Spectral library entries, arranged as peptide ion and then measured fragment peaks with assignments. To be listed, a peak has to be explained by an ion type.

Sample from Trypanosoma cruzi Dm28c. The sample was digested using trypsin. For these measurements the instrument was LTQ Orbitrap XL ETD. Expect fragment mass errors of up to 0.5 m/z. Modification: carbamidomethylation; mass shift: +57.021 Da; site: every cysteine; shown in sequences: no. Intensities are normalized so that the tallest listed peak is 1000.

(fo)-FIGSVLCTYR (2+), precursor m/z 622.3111
'289.2','75' [b2]
'338.2','171' [y2]
'346.3','148' [b3]
'415.1','261' [b4-H2O]
'433.1','122' [b4]
'439.2','244' [y3]
'478.2','76' [y8^2]
'504.2','63' [a5]
'514.3','743' [b5-H2O]
'515.4','144' [b5-H2O iso1]
'532.3','467' [b5]
'533.2','98' [b5 iso1]
'581.3','247' [y4-H2O]
'599.3','530' [y4]
'600.3','53' [y4 iso1]
'645.3','432' [b6]
'646.3','108' [b6 iso1]
'712.3','1000' [y5]
'713.4','123' [y5 iso1]
'805.4','56' [b7]
'811.3','276' [y6]
'812.5','56' [y6 iso1]
'898.5','112' [y7]
'906.5','106' [b8]
'955.4','150' [y8]
'1051.6','88' [b9-H2O or y9-NH3]
Match probability: 0.90